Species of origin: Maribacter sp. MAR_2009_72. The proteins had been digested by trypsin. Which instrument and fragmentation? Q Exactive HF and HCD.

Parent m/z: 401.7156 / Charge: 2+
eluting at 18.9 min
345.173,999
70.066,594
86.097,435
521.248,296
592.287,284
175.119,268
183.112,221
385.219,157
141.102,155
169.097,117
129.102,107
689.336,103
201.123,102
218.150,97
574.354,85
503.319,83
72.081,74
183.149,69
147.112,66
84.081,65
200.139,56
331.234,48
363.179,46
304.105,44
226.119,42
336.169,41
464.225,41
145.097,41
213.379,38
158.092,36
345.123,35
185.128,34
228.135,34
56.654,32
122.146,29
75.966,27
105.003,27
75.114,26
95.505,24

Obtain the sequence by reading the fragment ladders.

A precursor at m/z 401.7156 with charge 2+ means a neutral mass of 801.417 Da.

y ions read from the C-terminal end; the starting point is water plus a proton (19.018):
y1 175.119: +156.101 = R
y3 363.179: +188.060 = a gap consistent with G + M, or S + T
y4 464.225: +101.046 = T
y5 521.248: +57.023 = G
y6 592.287: +71.039 = A
y7 689.336: +97.049 = P
Difference between MH+ and the last y ion: 113.09 = L/I

Combined: LPAGT<188.060>R. These steps give only the mass of each gap. L = Leu or Ile.

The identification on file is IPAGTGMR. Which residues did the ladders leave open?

188.060 Da is GM, whose residues add up to 188.062.
Peptide mass: 801.417 Da (calculated).

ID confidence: 0.99
Assignments:
y1 175.119
y3 363.179
y4 464.225
y5 521.248
y6 592.287
y7 689.336
y7++ 345.173
y1-NH3 158.092
y7-H2O++ 336.169
a2 183.149
internal PA-CO 141.102
internal PA 169.097
internal PAG 226.119
P immonium 70.066
L/I immonium 86.097